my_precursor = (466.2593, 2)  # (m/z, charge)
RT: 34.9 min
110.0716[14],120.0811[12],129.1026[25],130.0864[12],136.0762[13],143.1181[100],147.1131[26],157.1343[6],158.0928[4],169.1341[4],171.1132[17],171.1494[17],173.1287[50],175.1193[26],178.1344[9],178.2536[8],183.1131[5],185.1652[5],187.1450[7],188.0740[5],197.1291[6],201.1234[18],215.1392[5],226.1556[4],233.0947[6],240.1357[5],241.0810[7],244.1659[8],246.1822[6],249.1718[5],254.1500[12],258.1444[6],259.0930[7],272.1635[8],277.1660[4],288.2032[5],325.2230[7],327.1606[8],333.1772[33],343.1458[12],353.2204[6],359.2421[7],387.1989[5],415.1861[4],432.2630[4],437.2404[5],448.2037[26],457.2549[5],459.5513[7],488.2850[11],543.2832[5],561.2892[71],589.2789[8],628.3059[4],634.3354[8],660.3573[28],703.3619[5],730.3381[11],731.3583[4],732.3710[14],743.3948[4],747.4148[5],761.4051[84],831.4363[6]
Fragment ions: y1 at 147.1131; y3 at 333.1772; y4 at 448.2037; y5 at 561.2892; y6 at 660.3573; y7 at 761.4051; b2 at 171.1132; b3 at 272.1635; y1-H2O at 129.1026; y1-NH3 at 130.0864; y2-H2O at 258.1444; y5-H2O at 543.2832; y7-H2O at 743.3948; b3-H2O at 254.1500; b4-H2O at 353.2204; a2 at 143.1181; a3 at 244.1659; precursor-H2O(2+) at 457.2549; int(TV-CO) at 173.1287; int(TV-H2O) at 183.1131; int(IT-CO) at 187.1450; int(IT-H2O) at 197.1291; int(TV) at 201.1234; int(IT) at 215.1392; int(LDGE) at 415.1861
Proposed sequence: GITVLDGEK
ID confidence: 99%
Runners-up: none in contention
Modified residues: none | Bonds covered: 6 of 8 | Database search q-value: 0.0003 | From protein: ACT domain protein (Moth_0514, Q2RL45) | Residues: 131-139 | Observed mass: 930.504 Da | Order not fixed by the main ion series: G1-I2, G7-E8

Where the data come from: Taxon: Moorella thermoacetica ATCC 39073. Conditions of this sample: strain: ATCC 39073. Digestion enzyme: trypsin. Spectra from Orbitrap Fusion Lumos, fragmentation method HCD.